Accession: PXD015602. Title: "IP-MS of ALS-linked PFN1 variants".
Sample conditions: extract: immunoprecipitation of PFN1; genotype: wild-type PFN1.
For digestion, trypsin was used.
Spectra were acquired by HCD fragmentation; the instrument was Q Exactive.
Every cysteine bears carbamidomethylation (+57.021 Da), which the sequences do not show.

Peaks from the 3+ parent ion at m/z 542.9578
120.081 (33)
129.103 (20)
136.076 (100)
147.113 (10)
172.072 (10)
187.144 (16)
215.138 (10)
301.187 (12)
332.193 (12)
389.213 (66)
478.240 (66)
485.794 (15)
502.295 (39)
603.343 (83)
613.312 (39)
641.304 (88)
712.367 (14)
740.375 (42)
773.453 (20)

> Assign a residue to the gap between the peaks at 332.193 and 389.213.
Gap 57.020: glycine (G), residue mass 57.021.

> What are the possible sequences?
#1 RSSFYVNGLTLGGQK 0.99

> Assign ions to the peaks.
| m/z | ion |
|---|---|
| 120.081 | imm. F |
| 129.103 | y1-H2O |
| 136.076 | imm. Y |
| 147.113 | y1 |
| 172.072 | NG internal |
| 187.144 | LT-CO internal |
| 215.138 | LT internal |
| 332.193 | y3 |
| 389.213 | y4 |
| 478.240 | b4 |
| 502.295 | y5 |
| 603.343 | y6 |
| 613.312 | a5 |
| 641.304 | b5 |
| 740.375 | b6 |
| 773.453 | y8 |

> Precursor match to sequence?
The error is -0.6 ppm relative to the theoretical m/z of 542.9581.

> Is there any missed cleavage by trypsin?
1 missed, following R1.

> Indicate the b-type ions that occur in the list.
b4, b5 and b6.